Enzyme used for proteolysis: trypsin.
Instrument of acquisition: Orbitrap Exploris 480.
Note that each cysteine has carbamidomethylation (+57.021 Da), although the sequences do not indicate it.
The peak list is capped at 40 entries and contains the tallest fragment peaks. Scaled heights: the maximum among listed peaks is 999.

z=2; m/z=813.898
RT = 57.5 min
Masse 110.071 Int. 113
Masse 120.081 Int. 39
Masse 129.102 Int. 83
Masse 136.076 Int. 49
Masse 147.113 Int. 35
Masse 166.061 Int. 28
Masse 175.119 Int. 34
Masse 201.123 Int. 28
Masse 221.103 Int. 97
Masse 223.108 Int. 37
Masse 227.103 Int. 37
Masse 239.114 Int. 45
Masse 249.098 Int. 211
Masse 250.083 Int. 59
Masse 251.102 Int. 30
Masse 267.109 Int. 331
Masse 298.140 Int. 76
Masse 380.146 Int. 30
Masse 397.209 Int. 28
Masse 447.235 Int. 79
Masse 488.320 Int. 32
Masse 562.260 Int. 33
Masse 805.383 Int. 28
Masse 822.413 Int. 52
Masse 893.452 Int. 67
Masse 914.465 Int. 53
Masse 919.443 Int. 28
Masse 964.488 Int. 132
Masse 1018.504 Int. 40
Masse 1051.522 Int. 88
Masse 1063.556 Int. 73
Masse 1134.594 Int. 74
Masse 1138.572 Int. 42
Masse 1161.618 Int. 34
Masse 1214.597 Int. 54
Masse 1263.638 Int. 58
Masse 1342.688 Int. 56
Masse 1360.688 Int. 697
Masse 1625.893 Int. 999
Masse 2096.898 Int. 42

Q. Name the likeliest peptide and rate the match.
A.
#1 EHPEAVAAFLDHYK	99%

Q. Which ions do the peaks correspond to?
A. immonium H at 110.071, immonium F at 120.081, y1-H2O at 129.102, immonium Y at 136.076, y1 at 147.113, int. PE at 227.103, a2 at 239.114, b2-H2O at 249.098, b2 at 267.109, int. PEA at 298.140, int. PEAV at 397.209, y3 at 447.235, y4 at 562.260, b8 at 805.383, y6 at 822.413, y7 at 893.452, y8 at 964.488, y9 at 1063.556, y10 at 1134.594, y11 at 1263.638, y12-H2O at 1342.688, y12 at 1360.688

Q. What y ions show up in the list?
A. y1, y3, y4, y6, y7, y8, y9, y10, y11 and y12.

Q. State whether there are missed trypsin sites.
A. No missed cleavages.

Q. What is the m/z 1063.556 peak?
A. The peak at m/z 1063.556 is y9: the last 9 residues (VAAFLDHYK), charge 1+.